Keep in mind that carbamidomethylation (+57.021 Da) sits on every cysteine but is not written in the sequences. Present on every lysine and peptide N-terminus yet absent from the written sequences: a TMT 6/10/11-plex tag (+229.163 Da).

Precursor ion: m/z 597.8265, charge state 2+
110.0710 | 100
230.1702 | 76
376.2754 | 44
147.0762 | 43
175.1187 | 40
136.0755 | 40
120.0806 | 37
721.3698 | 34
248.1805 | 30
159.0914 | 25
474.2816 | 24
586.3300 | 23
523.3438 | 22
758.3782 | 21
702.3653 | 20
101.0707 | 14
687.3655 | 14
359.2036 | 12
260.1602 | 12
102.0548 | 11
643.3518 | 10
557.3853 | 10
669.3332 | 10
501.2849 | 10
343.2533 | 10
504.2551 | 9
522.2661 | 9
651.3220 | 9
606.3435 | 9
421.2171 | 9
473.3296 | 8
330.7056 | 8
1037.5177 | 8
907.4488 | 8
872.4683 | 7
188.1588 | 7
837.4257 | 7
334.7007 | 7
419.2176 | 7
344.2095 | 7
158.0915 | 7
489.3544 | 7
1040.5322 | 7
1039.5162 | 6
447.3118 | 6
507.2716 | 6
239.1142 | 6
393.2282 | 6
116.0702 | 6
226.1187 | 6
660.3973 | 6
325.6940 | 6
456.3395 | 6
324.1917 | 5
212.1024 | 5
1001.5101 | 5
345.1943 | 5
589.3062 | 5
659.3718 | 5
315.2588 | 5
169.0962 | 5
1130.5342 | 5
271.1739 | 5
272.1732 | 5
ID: NYVDWIR
Assignment confidence: 0.98
Other candidates: none found
Elemental formula: C53[13C]4H84N13[15N]O14
Monoisotopic mass: 1193.6396 Da
Explained intensity: 30%
Cleavages seen: 6 of 6
Protein: Complement C1s subcomponent (C1S, Q0VCX1)
Residues: 671-677
Precursor neutral mass: 1193.638 Da
Residues whose order the peaks leave open: none
Assignments: 136.0755 [imm(Y)]; 158.0915 [y1-NH3]; 159.0914 [imm(W)]; 175.1187 [y1]; 230.1702 [cleaved tag]; 271.1739 [y2-NH3]; 344.2095 [b1]; 474.2816 [y3]; 507.2716 [b2]; 589.3062 [y4]; 606.3435 [b3]; 721.3698 [b4]; 907.4488 [b5]

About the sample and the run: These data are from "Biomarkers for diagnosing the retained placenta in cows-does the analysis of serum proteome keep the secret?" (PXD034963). Sample organism: Bos taurus. Sample details: material: serum; time: 12-24 h after calving; mixed groups: retained placenta and physiologic puerperium samples plus pooled internal standard. Peptides were produced with trypsin as the protease. Instrument for these spectra: Q Exactive.